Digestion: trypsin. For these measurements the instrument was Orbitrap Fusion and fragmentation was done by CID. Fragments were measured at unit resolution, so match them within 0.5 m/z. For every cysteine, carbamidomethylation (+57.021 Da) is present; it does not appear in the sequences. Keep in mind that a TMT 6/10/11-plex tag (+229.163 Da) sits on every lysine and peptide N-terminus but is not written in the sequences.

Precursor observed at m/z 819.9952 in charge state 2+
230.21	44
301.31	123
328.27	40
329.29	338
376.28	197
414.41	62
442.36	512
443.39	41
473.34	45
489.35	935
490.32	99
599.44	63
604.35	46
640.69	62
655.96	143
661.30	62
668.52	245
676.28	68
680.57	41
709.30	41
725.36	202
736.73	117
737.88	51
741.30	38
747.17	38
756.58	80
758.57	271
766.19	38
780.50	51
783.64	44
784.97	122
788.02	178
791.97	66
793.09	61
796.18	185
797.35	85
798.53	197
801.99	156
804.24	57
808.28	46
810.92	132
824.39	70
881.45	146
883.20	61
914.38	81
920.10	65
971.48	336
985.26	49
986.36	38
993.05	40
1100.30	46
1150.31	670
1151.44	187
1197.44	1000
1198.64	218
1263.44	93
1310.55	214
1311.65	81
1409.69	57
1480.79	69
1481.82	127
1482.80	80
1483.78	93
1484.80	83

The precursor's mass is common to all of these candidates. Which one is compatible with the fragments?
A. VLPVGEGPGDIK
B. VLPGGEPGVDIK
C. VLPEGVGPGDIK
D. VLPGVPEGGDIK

C
Ion matches (b and y): 16 for A, 13 for B, 20 for C and 13 for D.

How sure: secure, 99%
Peaks accounted for: 376.28: y1; 489.35: y2; 604.35: y3; 661.30: y4; 758.57: y5; 914.38: y7; 971.48: y8; 1197.44: y10; 599.44: y10^2+; 1310.55: y11; 655.96: y11^2+; 329.29: b1; 442.36: b2; 668.52: b4; 725.36: b5; 824.39: b6; 881.45: b7; 1150.31: b10; 1263.44: b11; 741.30: y5-NH3; 798.53: y6-NH3; 301.31: a1; 414.41: a2; 810.92: precursor-H2O^2+; 443.39: b2 M+1; 490.32: y2 M+1; 1151.44: b10 M+1; 1311.65: y11 M+1